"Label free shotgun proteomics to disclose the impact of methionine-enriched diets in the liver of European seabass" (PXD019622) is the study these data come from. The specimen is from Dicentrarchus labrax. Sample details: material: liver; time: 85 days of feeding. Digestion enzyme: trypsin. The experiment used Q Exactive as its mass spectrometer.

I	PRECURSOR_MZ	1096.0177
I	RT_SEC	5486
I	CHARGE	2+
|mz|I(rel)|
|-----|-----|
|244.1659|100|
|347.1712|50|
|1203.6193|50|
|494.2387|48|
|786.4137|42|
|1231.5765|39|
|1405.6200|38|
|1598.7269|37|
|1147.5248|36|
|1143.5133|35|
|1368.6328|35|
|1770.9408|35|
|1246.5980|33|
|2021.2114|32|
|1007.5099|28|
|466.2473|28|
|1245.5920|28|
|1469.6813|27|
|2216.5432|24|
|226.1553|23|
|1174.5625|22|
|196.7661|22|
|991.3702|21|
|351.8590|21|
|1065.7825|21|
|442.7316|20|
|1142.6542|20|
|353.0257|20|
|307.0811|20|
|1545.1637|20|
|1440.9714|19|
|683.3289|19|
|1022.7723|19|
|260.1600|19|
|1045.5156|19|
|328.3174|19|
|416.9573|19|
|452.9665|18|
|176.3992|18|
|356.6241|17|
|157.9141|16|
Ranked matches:
#1 AFQFVETHGEVC[+57.0215]PASWTPK 0.99
Mods: carbamidomethylation on C12 | Chemical formula: C100H143N25O29S | Precursor mass error: +0.2 ppm | Measured neutral mass: 2190.021 Da | Stretches of unproven order: A1-Q3, P13-T17, P18-K19
Assigned peaks:
244.1659: y2 +PK
786.4137: y7
1045.5156: y9 +VC[+57.0215]
1174.5625: y10 +E
1231.5765: y11 +G
1368.6328: y12 +H
1469.6813: y13 +T
1598.7269: y14 +E
347.1712: b3 +AFQ
494.2387: b4 +F
1245.5920: b11
1405.6200: b12 +C[+57.0215]
226.1553: y2-H2O
466.2473: a4
1246.5980: b11 M+1